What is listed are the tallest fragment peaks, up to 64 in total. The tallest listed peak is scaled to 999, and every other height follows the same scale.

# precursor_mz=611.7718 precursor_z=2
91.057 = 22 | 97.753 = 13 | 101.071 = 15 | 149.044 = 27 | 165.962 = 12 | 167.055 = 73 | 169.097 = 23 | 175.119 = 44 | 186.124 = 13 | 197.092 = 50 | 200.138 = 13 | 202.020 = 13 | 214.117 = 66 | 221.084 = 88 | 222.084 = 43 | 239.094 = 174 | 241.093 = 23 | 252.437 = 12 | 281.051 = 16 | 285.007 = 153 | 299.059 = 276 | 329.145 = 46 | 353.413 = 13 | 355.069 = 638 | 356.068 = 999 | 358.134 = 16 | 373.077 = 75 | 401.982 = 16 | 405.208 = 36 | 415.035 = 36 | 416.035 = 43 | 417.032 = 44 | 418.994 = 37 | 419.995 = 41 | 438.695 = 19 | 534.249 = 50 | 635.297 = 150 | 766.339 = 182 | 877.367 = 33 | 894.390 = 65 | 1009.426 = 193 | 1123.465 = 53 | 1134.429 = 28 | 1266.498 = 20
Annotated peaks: 1009.426 [y8]; 766.339 [y6]; 635.297 [y5]; 214.117 [b2]; 894.390 [y7]; 1123.465 [y9]; 197.092 [b2-NH3]; 534.249 [y4]; 329.145 [b3]; 175.119 [y1]; 405.208 [y3]; 877.367 [y7-NH3]; 438.695 [y7-H2O²⁺]; 358.134 [int. NDQ]; 101.071 [imm(Q)]; 186.124 [a2]
Peptide: VNDQMTETER [99%]
Molecular formula: C47H79N15O21S
Calculated mass: 1221.5296 Da
Precursor mass error: -0.4 ppm
Intensity explained: 26%
Bond coverage: 8 of 9
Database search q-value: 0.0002
Taxon: Flavobacterium johnsoniae
Precursor neutral mass: 1221.529 Da

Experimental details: The sample derives from Flavobacterium johnsoniae. Sample details: strain: CJ1827 (streptomycin-resistant derivative of ATCC 17061); material: cell lysate; medium: Casitone Yeast Extract (CYE); extract: anti-GFP co-immunoprecipitation after DSSO cross-linking. Proteins were subjected to digestion with trypsin. Instrument = Q Exactive Plus. Where isotope peaks gave a fragment's charge, it was converted to its singly charged m/z.